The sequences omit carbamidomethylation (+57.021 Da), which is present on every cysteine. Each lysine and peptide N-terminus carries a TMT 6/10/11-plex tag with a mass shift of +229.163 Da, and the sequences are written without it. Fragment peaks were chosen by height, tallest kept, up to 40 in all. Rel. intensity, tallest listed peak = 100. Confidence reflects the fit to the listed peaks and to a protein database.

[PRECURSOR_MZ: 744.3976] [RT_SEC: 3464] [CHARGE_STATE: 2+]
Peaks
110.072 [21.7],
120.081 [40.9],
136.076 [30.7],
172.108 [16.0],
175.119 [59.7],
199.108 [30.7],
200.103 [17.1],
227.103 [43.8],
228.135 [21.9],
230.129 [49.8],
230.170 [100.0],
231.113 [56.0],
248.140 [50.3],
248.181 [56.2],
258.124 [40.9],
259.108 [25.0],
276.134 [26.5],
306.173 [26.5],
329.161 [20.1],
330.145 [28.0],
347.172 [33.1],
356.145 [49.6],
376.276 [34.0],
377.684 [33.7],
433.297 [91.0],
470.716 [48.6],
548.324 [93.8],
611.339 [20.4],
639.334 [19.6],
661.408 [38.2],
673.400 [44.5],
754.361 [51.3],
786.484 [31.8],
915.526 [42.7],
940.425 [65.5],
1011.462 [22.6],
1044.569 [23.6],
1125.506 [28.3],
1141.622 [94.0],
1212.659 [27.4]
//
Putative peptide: GGELEVEVVGDR (60%)
Measured neutral mass: 1486.781 Da
Fragment assignments: 175.119 = y1+, 230.170 = intact tag, 329.161 = y3-H2O+, 330.145 = y3-NH3+, 347.172 = y3+, 1141.622 = b9+

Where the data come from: Organism: Synechococcus elongatus PCC 7942 = FACHB-805. Experimental condition: strain: PCC 7942. Enzymatic digestion was performed using trypsin. The instrument was Q Exactive HF.